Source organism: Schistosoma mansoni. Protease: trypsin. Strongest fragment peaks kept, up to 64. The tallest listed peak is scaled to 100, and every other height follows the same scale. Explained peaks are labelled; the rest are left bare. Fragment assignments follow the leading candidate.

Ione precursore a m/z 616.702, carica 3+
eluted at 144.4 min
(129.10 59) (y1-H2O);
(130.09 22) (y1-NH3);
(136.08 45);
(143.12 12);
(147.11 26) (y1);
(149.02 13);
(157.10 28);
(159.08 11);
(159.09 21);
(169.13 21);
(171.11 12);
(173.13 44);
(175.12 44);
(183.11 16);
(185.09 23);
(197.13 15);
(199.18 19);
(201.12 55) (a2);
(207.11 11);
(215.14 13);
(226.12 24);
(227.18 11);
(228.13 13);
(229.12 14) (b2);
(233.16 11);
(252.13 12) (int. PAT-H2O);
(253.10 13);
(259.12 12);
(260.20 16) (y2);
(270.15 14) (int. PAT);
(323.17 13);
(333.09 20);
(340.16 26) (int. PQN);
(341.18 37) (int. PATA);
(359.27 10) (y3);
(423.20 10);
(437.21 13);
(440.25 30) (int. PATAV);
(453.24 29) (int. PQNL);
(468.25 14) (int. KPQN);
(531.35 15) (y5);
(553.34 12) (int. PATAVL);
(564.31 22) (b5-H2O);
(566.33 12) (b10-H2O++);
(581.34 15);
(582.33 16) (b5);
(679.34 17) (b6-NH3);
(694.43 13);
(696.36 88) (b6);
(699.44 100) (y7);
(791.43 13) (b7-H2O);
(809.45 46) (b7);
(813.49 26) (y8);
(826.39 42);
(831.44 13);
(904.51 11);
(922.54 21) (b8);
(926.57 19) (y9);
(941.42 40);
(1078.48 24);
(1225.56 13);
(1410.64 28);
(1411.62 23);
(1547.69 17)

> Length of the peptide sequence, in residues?
It contains 17 residues.

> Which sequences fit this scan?
DIKPQNLLLNPATAVLK [high, 99%]
Further peaks fit a co-eluting peptide: SPVTVC(+57.02)GDVHGQFHDMMELFR (4+), giving y1 (175.12), b2 (185.09), y6 (826.39), y7 (941.42), y8 (1078.48), y12 (1547.69)